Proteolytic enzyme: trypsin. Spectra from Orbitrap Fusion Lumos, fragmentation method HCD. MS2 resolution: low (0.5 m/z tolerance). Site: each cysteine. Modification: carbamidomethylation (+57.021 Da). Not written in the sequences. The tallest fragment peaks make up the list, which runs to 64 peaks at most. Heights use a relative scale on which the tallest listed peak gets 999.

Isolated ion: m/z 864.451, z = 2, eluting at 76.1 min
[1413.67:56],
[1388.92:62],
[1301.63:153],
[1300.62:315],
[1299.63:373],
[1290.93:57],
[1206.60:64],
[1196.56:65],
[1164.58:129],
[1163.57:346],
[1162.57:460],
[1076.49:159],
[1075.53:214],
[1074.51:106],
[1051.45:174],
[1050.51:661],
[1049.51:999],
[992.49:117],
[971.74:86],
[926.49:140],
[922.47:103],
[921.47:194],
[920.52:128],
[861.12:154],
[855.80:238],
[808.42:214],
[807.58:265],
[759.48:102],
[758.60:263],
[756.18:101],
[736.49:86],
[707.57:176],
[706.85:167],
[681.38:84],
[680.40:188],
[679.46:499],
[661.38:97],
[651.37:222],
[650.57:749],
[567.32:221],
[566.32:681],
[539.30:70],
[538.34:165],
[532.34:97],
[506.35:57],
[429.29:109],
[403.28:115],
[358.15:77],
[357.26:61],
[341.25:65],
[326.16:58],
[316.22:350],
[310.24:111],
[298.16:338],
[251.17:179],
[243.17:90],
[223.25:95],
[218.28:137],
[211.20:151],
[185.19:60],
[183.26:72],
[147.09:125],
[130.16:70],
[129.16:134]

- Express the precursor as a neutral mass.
  From (m/z − 1.00728) × 2 we get 1726.887 Da.

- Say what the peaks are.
  129.16 = y1-H2O; 147.09 = y1; 185.19 = b2-H2O; 218.28 = y2; 298.16 = b3-H2O; 316.22 = b3; 403.28 = y4; 429.29 = b4; 532.34 = y5; 538.34 = a5; 566.32 = b5; 567.32 = b5 isotope; 650.57 = y12++; 661.38 = y6 or b6-H2O; 679.46 = b6; 680.40 = b6 isotope; 706.85 = y13++; 736.49 = b7; 808.42 = y7; 855.80 = precursor-H2O++; 920.52 = b9; 921.47 = y8; 922.47 = y8 isotope; 992.49 = y9; 1049.51 = y10; 1050.51 = y10 isotope; 1162.57 = y11; 1163.57 = y11 isotope; 1196.56 = b11; 1299.63 = y12; 1300.62 = y12 isotope

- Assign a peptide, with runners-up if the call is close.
  DSIIHIGAIFEENAAK
How sure: 0.99

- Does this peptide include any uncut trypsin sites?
  None.